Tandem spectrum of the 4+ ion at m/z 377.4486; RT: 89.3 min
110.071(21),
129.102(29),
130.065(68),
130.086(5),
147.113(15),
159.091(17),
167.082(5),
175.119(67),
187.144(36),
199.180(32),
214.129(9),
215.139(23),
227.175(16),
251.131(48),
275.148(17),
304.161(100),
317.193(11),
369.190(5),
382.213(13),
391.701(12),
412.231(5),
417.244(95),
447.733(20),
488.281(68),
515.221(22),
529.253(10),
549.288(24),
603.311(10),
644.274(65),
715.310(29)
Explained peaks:
147.113: y1 +K
412.231: y4 +AGH
549.288: y5 +H
275.148: y5++
382.213: y7++ +TL
447.733: y8++ +M
227.175: b2 +LL
129.102: y1-H2O
130.086: y1-NH3
199.180: a2
110.071: immonium H
Likeliest peptide: LLEGAEMTLHAGHK
ID confidence: high, 90%
PTMs: none
Monoisotopic mass: 1505.7660 Da
Mass error: -0.5 ppm
Bond coverage: 6 of 13
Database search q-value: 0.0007
Residues whose order the peaks leave open: E3-E6, T8-L9, A11-H13

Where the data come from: Sample source (organism): Pseudomonas putida KT2440. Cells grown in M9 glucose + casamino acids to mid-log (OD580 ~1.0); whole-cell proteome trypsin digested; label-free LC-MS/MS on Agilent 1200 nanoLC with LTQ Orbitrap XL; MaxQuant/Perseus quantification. The protease used was trypsin. What were the spectra measured on? LTQ Orbitrap XL.